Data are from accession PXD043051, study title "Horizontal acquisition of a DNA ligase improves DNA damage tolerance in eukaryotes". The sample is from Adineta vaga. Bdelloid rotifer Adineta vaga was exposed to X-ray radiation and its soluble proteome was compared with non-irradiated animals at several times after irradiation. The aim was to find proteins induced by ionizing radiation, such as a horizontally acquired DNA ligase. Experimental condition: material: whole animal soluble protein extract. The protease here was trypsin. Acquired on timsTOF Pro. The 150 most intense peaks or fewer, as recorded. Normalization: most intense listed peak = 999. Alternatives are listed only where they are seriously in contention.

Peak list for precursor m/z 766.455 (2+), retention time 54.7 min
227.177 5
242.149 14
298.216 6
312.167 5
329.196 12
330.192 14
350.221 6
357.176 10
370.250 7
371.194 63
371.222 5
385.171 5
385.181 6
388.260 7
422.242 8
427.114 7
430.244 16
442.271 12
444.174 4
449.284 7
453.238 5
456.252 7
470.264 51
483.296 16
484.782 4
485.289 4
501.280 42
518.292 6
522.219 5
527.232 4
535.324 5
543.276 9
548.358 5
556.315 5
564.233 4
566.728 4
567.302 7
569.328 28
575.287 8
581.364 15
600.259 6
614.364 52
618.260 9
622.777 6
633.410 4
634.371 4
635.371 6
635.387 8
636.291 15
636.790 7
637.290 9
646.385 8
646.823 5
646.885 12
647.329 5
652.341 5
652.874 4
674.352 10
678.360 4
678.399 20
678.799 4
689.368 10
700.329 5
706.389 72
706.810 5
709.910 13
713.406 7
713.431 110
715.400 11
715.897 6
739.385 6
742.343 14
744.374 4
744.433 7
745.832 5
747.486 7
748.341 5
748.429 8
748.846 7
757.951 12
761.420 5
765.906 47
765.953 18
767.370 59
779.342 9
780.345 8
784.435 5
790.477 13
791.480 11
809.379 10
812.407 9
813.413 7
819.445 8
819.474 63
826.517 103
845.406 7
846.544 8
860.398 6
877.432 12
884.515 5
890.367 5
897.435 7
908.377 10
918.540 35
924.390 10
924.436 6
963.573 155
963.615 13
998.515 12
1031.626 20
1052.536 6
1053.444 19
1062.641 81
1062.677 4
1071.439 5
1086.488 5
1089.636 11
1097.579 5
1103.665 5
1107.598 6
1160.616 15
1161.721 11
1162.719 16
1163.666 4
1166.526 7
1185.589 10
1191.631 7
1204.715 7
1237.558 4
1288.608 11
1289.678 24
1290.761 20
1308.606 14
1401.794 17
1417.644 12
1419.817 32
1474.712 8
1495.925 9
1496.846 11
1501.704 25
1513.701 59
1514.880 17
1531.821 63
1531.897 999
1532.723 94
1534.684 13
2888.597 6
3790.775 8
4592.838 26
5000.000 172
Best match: LQEVVHIVIATPGR 0.99
Modifications: none; Elemental formula: C69H118N20O19; Calculated mass: 1530.8882 Da; Backbone bonds with an ion: 11 of 13; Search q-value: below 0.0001
Fragment assignments: 1531.90 = parent, 963.57 = y9, 713.43 = y7, 826.52 = y8, 1062.64 = y10, 706.39 = b6, 371.19 = b3, 819.47 = b7, 614.36 = y6, 470.26 = b4, 501.28 = y5, 918.54 = b8, 569.33 = b5, 1031.63 = b9, 678.40 = a6, 1290.76 = y12, 1401.79 = y13-NH3, 1162.72 = y11 M+1, 430.24 = y4, 581.36 = y11^2, 242.15 = b2, 709.91 = y13^2, 757.95 = parent-NH3^2, 329.20 = y3, 791.48 = a7, 1161.72 = y11, 357.18 = internal-QEV, 689.37 = b6-NH3, 350.22 = internal-VHI, 312.17 = y3-NH3, 453.24 = b4-NH3